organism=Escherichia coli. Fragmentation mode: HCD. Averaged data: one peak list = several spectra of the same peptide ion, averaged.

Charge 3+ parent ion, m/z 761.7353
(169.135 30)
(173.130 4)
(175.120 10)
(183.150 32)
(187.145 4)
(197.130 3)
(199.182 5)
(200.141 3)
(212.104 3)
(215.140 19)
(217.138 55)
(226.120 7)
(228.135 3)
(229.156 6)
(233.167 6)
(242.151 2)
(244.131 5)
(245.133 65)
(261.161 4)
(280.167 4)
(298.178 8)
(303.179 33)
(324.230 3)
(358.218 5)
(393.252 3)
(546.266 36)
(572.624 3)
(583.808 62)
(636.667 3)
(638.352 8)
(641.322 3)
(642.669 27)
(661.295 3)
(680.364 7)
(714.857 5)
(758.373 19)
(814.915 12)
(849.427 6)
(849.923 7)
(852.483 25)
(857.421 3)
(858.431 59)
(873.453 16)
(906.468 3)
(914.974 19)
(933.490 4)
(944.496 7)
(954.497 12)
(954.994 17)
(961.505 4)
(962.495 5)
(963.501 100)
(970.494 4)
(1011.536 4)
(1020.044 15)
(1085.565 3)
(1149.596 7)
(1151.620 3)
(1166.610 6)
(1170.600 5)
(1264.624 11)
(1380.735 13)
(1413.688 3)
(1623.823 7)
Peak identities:
y1 +R	175.120
y3 +GA	303.179
y6 +GAD	546.266
y7 +D	661.295
y9 +VI	873.453
y11 +HR	1166.610
y11²⁺	583.808
y12²⁺ +D	641.322
y13²⁺ +F	714.857
y14²⁺ +S	758.373
y15²⁺ +L	814.915
y16²⁺ +S	858.431
y17²⁺ +I	914.974
y18²⁺ +P	963.501
y18³⁺	642.669
y19²⁺ +L	1020.044
y19³⁺	680.364
y20²⁺ +M	1085.565
b2 +LM	245.133
b3 +L	358.218
y10-H2O	1011.536
y16-H2O²⁺	849.427
y16-NH3²⁺	849.923
y17-NH3²⁺	906.468
y18-H2O²⁺	954.497
y18-NH3²⁺	954.994
a2	217.138
internal-PIS-H2O	280.167
internal-PIS	298.178
internal-LPI	324.230
Best candidate: LMLPISLSFDHRVIDGADGAR
Certainty: secure
Mods: none
Share of listed intensity explained: 71%
Bonds covered: 15 of 20
Taxon: Escherichia coli